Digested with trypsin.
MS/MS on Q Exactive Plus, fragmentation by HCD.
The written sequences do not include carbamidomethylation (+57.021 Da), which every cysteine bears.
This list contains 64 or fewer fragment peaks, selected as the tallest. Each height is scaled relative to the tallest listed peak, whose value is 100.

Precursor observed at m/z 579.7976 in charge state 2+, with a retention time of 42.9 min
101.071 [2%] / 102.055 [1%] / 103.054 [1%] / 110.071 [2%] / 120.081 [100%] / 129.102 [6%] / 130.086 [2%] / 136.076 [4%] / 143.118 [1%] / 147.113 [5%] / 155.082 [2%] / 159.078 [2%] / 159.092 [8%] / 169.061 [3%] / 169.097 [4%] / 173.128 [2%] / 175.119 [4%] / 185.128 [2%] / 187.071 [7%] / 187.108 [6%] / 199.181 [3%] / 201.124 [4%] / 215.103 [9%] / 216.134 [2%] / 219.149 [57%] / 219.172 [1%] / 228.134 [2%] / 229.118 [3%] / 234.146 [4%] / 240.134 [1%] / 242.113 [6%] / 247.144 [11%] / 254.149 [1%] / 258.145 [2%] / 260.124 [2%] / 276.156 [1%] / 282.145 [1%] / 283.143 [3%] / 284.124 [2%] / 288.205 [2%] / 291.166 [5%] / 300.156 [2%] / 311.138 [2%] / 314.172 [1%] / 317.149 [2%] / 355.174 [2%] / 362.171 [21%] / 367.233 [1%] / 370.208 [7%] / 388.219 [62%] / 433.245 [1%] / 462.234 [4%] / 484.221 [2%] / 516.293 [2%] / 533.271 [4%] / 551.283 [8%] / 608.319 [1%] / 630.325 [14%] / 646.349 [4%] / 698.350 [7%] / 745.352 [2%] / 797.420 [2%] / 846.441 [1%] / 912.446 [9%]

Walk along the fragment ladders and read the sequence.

Precursor at m/z 579.7976 and 2+, hence neutral mass 1157.581 Da.

Stepping through the y ions from the C-terminus, beginning from water plus a proton (19.018):
y1 147.113: +128.095 = K
y2 234.146: +87.033 = S
y3 291.166: +57.020 = G
y4 388.219: +97.053 = P
y5 551.283: +163.064 = Y
y6 698.350: +147.067 = F
y7 797.420: +99.070 = V
y8 912.446: +115.026 = D
Subtract the last y ion from the whole peptide (MH+): 246.14 = a gap that could be F + V

b series, read from the N-terminus, starting from a proton (1.007):
b2 247.144: +246.137 = a gap that could be F + V
b3 362.171: +115.027 = D

From these steps alone: {246.137}DVFYPGSK.

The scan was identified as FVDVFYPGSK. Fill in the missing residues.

246.137 Da is FV, whose residues add up to 246.137.
The peptide's calculated mass is 1157.576 Da.

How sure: very high
Interpreted peaks:
- F immonium, 120.081
- y4, 388.219
- a2, 219.149
- b3, 362.171
- b2, 247.144
- y8, 912.446
- internal-VD, 215.103
- y5, 551.283
- y6, 698.350
- y4-H2O, 370.208
- y1-H2O, 129.102
- internal-VD-CO, 187.108
- internal-PGS, 242.113
- y1, 147.113
- y3, 291.166
- y2, 234.146
- y5-H2O, 533.271
- Y immonium, 136.076
- internal-FY-CO, 283.143
- y2-H2O, 216.134
- y7, 797.420
- y1-NH3, 130.086
- internal-PG, 155.082
- internal-FY, 311.138
- internal-VDV, 314.172